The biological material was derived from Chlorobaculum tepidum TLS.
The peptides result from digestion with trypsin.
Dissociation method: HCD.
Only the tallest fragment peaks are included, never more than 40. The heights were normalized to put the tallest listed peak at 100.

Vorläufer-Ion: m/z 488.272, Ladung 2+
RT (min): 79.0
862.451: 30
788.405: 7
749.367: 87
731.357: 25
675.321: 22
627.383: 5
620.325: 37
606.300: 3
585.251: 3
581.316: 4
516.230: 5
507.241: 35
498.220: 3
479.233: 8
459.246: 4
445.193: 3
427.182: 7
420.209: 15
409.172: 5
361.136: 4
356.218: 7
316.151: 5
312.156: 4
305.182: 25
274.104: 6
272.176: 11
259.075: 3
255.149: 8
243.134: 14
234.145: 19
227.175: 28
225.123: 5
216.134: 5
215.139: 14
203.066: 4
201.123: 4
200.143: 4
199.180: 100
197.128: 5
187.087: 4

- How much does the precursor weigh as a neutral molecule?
  974.529 Da, the result of (m/z minus 1.00728) times 2.

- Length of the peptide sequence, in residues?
  It has 9 residues.

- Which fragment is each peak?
  - a2+, 199.180
- internal LS, 201.123
- internal SD, 203.066
- internal LE-CO, 215.139
- y2-H2O+, 216.134
- internal LE-H2O, 225.123
- b2+, 227.175
- y2+, 234.145
- internal LE, 243.134
- internal SDA, 274.104
- y3+, 305.182
- internal LSD, 316.151
- b3+, 356.218
- internal SDAS, 361.136
- y4+, 420.209
- internal ELSD, 445.193
- y5+, 507.241
- y6+, 620.325
- y7-H2O+, 731.357
- y7+, 749.367
- y8+, 862.451

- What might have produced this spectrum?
  LLELSDASK
ID confidence: confident